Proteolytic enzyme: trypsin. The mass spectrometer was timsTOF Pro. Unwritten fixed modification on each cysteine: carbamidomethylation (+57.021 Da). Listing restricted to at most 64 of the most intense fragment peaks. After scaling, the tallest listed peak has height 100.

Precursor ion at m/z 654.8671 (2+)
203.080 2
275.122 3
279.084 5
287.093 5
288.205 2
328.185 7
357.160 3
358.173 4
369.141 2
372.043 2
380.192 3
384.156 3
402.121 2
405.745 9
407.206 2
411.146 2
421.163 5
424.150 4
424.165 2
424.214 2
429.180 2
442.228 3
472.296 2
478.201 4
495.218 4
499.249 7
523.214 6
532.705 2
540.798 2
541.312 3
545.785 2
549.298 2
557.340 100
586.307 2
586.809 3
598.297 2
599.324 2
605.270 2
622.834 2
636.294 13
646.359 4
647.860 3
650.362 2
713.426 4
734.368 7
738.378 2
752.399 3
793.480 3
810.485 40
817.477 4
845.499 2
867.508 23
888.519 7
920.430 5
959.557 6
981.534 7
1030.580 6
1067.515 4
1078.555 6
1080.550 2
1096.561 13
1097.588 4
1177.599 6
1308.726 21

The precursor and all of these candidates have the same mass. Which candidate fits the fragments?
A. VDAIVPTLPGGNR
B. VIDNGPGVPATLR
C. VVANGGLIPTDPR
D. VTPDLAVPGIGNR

B - VIDNGPGVPATLR. b and y ions matched to peaks: 0 for A, 12 for B, 0 for C and 0 for D.

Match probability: 99%
Annotated peaks:
mz,ion
557.340,y5
810.485,y8
867.508,y9
1308.726,precursor
1096.561,y11
636.294,b7-NH3
405.745,y8++
328.185,b3
981.534,y10
499.249,b5
1078.555,y11-H2O
713.426,y7
646.359,precursor-NH3++
442.228,b4
752.399,b8
288.205,y2
424.214,b4-H2O